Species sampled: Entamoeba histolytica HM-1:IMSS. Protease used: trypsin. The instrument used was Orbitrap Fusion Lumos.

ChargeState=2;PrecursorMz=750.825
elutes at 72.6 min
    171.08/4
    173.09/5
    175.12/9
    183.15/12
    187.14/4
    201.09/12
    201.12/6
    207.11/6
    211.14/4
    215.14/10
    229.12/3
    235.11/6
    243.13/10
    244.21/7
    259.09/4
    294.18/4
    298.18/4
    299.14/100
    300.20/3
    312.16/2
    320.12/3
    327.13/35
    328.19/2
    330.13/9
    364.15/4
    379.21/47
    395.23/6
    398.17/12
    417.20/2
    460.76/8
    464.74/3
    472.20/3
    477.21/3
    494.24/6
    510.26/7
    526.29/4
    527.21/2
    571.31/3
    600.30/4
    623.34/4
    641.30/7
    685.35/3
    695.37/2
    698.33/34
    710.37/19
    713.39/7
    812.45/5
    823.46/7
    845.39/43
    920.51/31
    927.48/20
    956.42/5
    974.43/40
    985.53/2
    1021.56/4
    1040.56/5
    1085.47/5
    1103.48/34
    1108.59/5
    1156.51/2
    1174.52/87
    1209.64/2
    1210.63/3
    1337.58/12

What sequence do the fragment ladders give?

The precursor has m/z 750.825 and charge 2+, which gives a neutral mass of 1499.635 Da.

y fragments, read from the C-terminus, starting with one water and one proton (19.018):
y1 175.12: +156.10 = R
y3 379.21: +204.09 = possibly F + G (order not shown)
y4 494.24: +115.03 = D
y5 641.30: +147.06 = F
y6 698.33: +57.03 = G
y7 845.39: +147.06 = F
y8 974.43: +129.04 = E
y9 1103.48: +129.05 = E
y10 1174.52: +71.04 = A
y11 1337.58: +163.06 = Y
The whole peptide (MH+) lies 163.06 above the last y ion, matching Y

b ions: N-terminus first, starting mass one proton (1.007):
b2 327.13: +326.12 = possibly Y + Y
b3 398.17: +71.04 = A
b4 527.21: +129.04 = E

Together the steps give YYAEEFGFD[204.09 Da]R, with each open stretch written as its mass.

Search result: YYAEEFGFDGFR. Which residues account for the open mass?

The gap of 204.09 is GF, calculated 204.090.
Whole peptide: calculated 1499.636 Da, measured 1499.635.

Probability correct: 99%
Ions assigned: 175.12 (y1); 379.21 (y3); 494.24 (y4); 641.30 (y5); 698.33 (y6); 845.39 (y7); 974.43 (y8); 1103.48 (y9); 1174.52 (y10); 1337.58 (y11); 327.13 (b2); 398.17 (b3); 527.21 (b4); 477.21 (y4-NH3); 956.42 (y8-H2O); 1085.47 (y9-H2O); 1156.51 (y10-H2O); 299.14 (a2); 173.09 (int(AE-CO)); 201.09 (int(AE)); 207.11 (int(YA-CO)); 235.11 (int(YA)); 259.09 (int(EE)); 320.12 (int(GFD)); 330.13 (int(AEE)); 364.15 (int(YAE))
Probably co-isolated: IENDKIVDITSTPISIDTFK (3+), giving 243.13 (b2); 294.18 (y2); 395.23 (y3); 472.20 (b4); 510.26 (y4); 600.30 (b5); 623.34 (y5); 710.37 (y6); 713.39 (b6); 812.45 (b7); 823.46 (y7); 920.51 (y8); 927.48 (b8); 1021.56 (y9); 1040.56 (b9); 1108.59 (y10); 1209.64 (y11)